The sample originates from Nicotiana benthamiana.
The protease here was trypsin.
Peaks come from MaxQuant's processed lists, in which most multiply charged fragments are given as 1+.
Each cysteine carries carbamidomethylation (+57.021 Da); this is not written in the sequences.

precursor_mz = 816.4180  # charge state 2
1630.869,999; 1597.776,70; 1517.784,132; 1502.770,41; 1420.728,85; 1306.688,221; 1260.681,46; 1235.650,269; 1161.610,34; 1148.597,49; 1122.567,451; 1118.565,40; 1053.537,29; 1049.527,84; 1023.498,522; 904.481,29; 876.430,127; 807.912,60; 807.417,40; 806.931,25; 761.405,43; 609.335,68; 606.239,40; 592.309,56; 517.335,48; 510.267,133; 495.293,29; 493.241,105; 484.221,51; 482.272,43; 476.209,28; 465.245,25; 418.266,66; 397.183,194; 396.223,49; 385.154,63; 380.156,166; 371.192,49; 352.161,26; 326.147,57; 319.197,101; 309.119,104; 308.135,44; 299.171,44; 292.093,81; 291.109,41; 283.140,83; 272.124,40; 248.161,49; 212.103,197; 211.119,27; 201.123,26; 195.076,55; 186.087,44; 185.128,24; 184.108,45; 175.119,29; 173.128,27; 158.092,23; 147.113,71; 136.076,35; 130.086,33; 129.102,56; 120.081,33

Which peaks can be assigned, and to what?
120.081 -> Imm-F | 129.102 -> y1-H2O | 130.086 -> y1-NH3 | 147.113 -> y1 | 158.092 -> internal-NA-CO | 184.108 -> a2 | 185.128 -> internal-AL | 186.087 -> internal-NA | 195.076 -> b2-NH3 | 212.103 -> b2 | 248.161 -> y2 | 283.140 -> internal-PNA | 299.171 -> internal-NAL | 308.135 -> b3-H2O | 309.119 -> b3-NH3 | 319.197 -> y3 | 326.147 -> b3 | 380.156 -> b4-NH3 | 396.223 -> internal-PNAL | 397.183 -> b4 | 418.266 -> y4 | 482.272 -> a5 | 493.241 -> b5-NH3 | 495.293 -> internal-PNALV | 510.267 -> b5 | 517.335 -> y5 | 592.309 -> b6-NH3 | 609.335 -> b6 | 761.405 -> y7 | 807.417 -> precursor-H2O++ | 807.912 -> precursor-H2O++ isotope | 876.430 -> y8 | 1023.498 -> y9 | 1122.567 -> y10 | 1235.650 -> y11 | 1306.688 -> y12 | 1420.728 -> y13 | 1517.784 -> y14

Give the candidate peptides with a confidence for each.
#1 NPNALVFDEDVVATK - secure